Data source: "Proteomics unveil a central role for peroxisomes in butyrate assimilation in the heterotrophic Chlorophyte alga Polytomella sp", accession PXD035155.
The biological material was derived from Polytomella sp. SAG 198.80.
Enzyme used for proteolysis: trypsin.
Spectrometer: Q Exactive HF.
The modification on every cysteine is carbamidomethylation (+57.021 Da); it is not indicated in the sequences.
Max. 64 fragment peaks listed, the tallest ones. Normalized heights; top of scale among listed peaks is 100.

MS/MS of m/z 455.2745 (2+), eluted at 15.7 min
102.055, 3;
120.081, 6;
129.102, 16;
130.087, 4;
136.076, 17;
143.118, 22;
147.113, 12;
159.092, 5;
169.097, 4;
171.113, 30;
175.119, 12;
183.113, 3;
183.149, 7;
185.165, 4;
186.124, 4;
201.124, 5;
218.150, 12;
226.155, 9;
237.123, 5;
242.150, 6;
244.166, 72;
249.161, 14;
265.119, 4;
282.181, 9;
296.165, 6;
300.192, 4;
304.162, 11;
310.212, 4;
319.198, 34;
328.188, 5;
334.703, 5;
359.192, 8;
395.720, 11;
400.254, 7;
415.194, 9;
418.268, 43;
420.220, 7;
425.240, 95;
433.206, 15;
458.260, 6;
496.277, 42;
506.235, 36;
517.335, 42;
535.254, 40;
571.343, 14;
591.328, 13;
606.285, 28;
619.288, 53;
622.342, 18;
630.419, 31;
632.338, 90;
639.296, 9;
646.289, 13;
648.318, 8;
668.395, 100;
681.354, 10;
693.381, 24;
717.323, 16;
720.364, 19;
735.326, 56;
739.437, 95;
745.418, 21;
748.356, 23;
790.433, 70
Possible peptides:
1. AVAPLVDPK (almost certain, 99%)
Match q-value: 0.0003 | Source protein: CRAL-TRIO domain-containing protein (PPAR00522_LOCUS8850, A0A7S0UYL0) | Residues the ladder does not order: A1-V2
Identified fragments:
129.102 → y1-H2O
130.087 → y1-NH3
143.118 → a2
147.113 → y1
171.113 → b2
226.155 → y2-H2O
242.150 → b3
244.166 → y2
282.181 → APL internal
310.212 → PLV internal
328.188 → LVD internal
334.703 → y6++
359.192 → y3
425.240 → PLVD internal
458.260 → y4
571.343 → y5
668.395 → y6
739.437 → y7
745.418 → b8-H2O